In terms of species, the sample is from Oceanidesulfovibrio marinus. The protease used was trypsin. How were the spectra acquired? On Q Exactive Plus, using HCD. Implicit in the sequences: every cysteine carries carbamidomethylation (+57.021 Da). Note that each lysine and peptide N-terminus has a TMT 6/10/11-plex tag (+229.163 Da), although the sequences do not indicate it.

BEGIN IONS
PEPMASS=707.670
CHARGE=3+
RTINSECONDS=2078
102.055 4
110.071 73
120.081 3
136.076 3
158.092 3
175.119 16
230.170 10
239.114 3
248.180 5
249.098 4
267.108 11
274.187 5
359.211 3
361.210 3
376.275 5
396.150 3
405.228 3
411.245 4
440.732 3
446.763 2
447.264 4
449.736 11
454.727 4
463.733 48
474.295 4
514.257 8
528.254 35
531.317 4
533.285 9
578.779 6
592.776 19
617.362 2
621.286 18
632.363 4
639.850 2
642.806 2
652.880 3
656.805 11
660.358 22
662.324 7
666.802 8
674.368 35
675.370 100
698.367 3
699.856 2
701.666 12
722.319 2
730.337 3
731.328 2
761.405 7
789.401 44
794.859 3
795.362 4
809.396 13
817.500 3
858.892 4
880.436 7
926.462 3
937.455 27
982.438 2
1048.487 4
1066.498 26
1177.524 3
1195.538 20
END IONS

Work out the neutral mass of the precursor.
Neutral mass = 3 × (m/z − 1.00728) = 2119.988 Da.

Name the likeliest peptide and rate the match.
MLGEEHEEGAFEQMVR
Estimated probability: 0.99
Next best: nothing close

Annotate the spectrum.
ion	m/z
imm. E	102.06
imm. H	110.07
imm. F	120.08
y1-NH3	158.09
y1	175.12
tag ion	230.17
internal-EH-CO	239.11
internal-EH-H2O	249.10
internal-EH	267.11
y2	274.19
b1	361.21
internal-EEH	396.15
y3	405.23
b6-H2O^2	454.73
b6^2	463.73
b2	474.30
b7^2	528.25
b3	531.32
y4	533.29
b8^2	592.78
b9^2	621.29
a4	632.36
b10^2	656.81
b4	660.36
y5	662.32
y11^2	666.80
p-H2O^3	701.67
y12-H2O^2	722.32
b11^2	730.34
y12^2	731.33
a5	761.41
b5	789.40
b12^2	794.86
b12^2+i	795.36
y6	809.40
b13^2	858.89
y7	880.44
b6	926.46
y8	937.46
y9-H2O	1048.49
y9	1066.50
y10-H2O	1177.52
y10	1195.54

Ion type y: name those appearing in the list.
y1, y2, y3, y4, y5, y6, y7, y8, y9, y10, y11 and y12.

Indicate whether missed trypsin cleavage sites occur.
No missed sites.

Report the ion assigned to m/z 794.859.
The ion b12^2 accounts for m/z 794.859: the first 12 residues (MLGEEHEEGAFE), charge 2+.